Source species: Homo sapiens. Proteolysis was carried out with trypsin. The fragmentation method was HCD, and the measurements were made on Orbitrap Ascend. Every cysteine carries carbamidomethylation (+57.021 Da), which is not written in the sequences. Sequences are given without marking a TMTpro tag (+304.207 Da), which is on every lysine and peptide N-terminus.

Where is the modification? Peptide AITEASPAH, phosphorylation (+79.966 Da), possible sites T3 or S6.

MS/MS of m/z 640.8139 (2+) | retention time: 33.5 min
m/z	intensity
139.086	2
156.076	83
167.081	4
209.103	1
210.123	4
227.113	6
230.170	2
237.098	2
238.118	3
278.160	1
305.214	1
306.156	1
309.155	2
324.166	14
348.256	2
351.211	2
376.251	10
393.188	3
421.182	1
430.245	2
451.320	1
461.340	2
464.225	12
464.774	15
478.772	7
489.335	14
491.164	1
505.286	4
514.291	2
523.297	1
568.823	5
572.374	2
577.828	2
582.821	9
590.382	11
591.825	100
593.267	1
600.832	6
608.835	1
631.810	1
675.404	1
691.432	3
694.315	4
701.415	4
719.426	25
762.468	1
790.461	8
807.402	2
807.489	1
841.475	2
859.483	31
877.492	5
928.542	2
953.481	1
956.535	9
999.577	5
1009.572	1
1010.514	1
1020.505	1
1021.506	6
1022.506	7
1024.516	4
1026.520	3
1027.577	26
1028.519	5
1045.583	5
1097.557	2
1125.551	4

The location is S6: AITEAS(ph)PAH. The ion evidence from b3 at 590.382, b4 at 719.426 and b5 at 790.461 matches a modified S6 and not a modification on T3.

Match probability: 0.99
Labelled peaks: 156.076 [y1], 227.113 [y2], 324.166 [y3], 491.164 [y4], 376.251 [b1], 489.335 [b2], 590.382 [b3], 719.426 [b4], 790.461 [b5], 1125.551 [b8], 209.103 [y2-H2O], 306.156 [y3-H2O], 393.188 [y4-H3PO4], 464.225 [y5-H3PO4], 593.267 [y6-H3PO4], 694.315 [y7-H3PO4], 807.402 [y8-H3PO4], 572.374 [b3-H2O], 701.415 [b4-H2O], 859.483 [b6-H3PO4], 956.535 [b7-H3PO4], 1027.577 [b8-H3PO4], 348.256 [a1], 461.340 [a2], 691.432 [a4], 762.468 [a5], 1097.557 [a8], 591.825 [precursor-H3PO4²⁺], 631.810 [precursor-H2O²⁺], 305.214 [intact tag]